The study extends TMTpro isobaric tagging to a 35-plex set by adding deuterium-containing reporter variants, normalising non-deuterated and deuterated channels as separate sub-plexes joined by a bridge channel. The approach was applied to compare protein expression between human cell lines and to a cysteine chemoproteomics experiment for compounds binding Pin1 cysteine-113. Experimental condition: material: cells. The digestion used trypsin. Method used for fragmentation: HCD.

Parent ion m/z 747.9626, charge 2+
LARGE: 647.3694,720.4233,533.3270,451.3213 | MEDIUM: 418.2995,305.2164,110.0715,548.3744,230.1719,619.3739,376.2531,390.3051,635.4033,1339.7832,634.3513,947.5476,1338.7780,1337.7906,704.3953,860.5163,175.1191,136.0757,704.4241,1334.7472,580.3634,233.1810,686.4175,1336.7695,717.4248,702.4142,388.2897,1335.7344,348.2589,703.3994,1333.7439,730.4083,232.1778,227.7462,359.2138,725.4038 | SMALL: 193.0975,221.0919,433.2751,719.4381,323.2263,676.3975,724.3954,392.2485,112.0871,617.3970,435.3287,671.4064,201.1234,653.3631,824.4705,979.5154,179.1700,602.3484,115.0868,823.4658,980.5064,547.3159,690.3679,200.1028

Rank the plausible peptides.
(tmtpro)-AGNSLLSPK(tmtpro)
Confidence in the match: very high, 99%

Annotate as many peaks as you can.
cleaved tag at 305.2164, a1 at 348.2589, b1 at 376.2531, b2 at 433.2751, y1 at 451.3213, b3 at 547.3159, y2 at 548.3744, y3-H2O at 617.3970, b4 at 634.3513, y3 at 635.4033, b5-NH3 at 730.4083, b6 at 860.5163, b7 at 947.5476

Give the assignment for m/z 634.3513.
The ion b4 gives the peak at m/z 634.3513; it corresponds to the first 4 residues (AGNS), charge 1+.

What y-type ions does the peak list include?
y1, y2 and y3.

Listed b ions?
b1, b2, b3, b4, b6 and b7.